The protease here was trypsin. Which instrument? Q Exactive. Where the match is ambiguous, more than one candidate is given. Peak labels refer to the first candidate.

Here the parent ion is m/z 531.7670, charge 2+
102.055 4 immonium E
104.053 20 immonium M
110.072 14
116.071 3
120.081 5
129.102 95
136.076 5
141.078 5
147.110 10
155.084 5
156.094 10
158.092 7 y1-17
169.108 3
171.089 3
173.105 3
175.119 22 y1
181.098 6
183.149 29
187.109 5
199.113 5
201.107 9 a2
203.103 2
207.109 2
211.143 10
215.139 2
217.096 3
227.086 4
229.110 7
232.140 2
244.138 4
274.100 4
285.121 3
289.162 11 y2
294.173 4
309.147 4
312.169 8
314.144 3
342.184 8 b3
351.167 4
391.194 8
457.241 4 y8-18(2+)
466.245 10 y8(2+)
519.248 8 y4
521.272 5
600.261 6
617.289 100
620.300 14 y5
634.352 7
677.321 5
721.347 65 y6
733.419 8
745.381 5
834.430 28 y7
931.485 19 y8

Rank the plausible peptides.
MPITTTENR - very strong

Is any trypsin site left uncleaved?
None were missed.

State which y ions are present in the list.
y1, y2, y4, y5, y6, y7 and y8.

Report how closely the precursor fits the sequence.
Expected m/z 531.7660; deviation +1.8 ppm.